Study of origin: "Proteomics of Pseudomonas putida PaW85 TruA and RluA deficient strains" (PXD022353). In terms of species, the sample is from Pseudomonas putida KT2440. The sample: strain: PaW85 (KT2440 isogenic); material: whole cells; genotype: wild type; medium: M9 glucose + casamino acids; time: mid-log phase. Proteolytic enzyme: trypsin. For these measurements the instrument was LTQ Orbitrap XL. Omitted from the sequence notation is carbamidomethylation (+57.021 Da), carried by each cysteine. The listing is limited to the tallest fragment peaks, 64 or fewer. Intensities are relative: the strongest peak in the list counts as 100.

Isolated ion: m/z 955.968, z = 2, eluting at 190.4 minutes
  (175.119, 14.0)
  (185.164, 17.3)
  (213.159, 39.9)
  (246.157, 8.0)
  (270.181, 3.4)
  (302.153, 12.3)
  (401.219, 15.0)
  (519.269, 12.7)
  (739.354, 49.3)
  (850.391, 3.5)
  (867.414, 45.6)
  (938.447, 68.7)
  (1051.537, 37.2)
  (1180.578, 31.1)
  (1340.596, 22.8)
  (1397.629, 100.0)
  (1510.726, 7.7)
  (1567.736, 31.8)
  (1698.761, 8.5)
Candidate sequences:
* VLMGLGCELAQGYCIAR, confident, 99%
Explained intensity: 99%
Bond coverage: 13 of 16
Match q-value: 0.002
Species: Pseudomonas putida
Observed mass: 1909.921 Da
Interpreted peaks: 175.119 = y1; 185.164 = a2; 213.159 = b2; 246.157 = y2; 302.153 = internal LMG; 401.219 = b4; 519.269 = y4; 739.354 = y6; 850.391 = y7-NH3; 867.414 = y7; 938.447 = y8; 1051.537 = y9; 1180.578 = y10; 1340.596 = y11; 1397.629 = y12; 1510.726 = y13; 1567.736 = y14; 1698.761 = y15